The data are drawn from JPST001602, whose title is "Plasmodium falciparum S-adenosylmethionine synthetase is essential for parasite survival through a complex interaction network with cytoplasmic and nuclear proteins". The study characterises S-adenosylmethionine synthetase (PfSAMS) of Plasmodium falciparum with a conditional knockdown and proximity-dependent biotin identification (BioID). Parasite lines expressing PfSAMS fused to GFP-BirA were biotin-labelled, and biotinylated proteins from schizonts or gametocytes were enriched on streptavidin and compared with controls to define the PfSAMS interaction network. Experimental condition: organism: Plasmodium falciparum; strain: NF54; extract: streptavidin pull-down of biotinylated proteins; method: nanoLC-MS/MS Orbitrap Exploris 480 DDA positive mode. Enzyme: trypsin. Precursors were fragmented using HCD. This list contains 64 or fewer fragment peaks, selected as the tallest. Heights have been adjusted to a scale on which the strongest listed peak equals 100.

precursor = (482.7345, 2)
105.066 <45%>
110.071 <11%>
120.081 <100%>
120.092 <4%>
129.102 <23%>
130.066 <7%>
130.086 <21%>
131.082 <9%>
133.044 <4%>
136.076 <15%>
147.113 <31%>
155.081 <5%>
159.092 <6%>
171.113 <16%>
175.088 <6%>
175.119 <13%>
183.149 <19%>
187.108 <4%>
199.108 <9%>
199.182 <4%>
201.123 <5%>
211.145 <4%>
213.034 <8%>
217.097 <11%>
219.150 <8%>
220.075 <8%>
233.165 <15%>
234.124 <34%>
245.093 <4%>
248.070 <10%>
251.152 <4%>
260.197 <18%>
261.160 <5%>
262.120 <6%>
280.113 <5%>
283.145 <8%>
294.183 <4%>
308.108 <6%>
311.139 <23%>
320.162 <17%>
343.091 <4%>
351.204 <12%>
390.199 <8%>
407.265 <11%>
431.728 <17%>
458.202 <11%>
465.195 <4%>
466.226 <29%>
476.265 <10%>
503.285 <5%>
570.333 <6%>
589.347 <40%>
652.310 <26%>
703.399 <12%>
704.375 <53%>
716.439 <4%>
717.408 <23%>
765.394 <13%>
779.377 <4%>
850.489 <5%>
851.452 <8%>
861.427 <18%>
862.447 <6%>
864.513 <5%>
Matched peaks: 120.081 (imm. F); 129.102 (y1-H2O); 130.086 (y1-NH3); 133.044 (imm. C(cam)); 136.076 (imm. Y); 147.113 (y1); 220.075 (a2); 248.070 (b2); 260.197 (y2); 407.265 (y3); 570.333 (y4); 717.408 (y5)
Candidate: SC[Carbamidomethyl]FYFLK 99%
Mods: carbamidomethylation on C2; Chemical formula: C47H65N9O11S; Calculated monoisotopic mass: 963.4524 Da; Mass error: +2.1 ppm; Matched intensity: 30%; Bond coverage: 5 of 6; Precursor neutral mass: 963.454 Da; Order not shown by the fragments: S1-C2